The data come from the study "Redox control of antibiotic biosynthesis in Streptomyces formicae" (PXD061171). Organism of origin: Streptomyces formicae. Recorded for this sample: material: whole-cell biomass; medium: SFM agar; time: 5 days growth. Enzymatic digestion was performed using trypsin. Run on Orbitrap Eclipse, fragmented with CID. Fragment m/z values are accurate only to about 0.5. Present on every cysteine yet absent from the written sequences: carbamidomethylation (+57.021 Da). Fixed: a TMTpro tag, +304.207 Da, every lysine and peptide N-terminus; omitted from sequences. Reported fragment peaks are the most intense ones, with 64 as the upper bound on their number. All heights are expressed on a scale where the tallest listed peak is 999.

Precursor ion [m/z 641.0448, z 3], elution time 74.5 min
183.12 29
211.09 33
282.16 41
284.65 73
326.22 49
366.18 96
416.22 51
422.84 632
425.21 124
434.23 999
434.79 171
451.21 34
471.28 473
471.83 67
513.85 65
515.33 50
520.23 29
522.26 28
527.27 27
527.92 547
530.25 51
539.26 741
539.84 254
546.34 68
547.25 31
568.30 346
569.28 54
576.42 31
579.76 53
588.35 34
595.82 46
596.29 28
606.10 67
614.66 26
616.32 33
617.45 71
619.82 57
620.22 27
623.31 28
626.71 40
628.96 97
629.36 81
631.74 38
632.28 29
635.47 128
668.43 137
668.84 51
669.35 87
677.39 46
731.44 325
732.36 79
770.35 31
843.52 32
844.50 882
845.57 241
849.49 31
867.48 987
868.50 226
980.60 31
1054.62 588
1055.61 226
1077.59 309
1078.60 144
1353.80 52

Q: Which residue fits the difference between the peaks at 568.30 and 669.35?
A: Observed 101.05, residue mass 101.05, matched to threonine (T).

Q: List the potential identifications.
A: AGIGQLPIPTTPPAQR 0.99

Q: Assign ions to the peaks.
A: {"471.28": "y4", "568.30": "y5", "284.65": "y5 2+", "669.35": "y6", "770.35": "y7", "867.48": "y8", "434.23": "y8 2+", "980.60": "y9", "1077.59": "y10", "539.26": "y10 2+", "595.82": "y11 2+", "546.34": "b3", "731.44": "b5", "366.18": "b5 2+", "844.50": "b6", "422.84": "b6 2+", "1054.62": "b8", "527.92": "b8 2+", "576.42": "b9 2+", "1353.80": "b11", "677.39": "b11 2+", "849.49": "y8-H2O", "425.21": "y8-H2O 2+", "530.25": "y10-H2O 2+", "668.43": "b11-H2O 2+", "635.47": "parent-H2O 3+", "547.25": "b3 isotope", "569.28": "y5 isotope", "732.36": "b5 isotope", "845.57": "b6 isotope", "868.50": "y8 isotope", "1055.61": "b8 isotope", "1078.60": "y10 isotope"}

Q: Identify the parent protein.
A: Uncharacterized protein (KY5_6405c, A0A291QIZ3), residues 253 to 268.

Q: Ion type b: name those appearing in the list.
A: b3, b5, b6, b8, b9 and b11.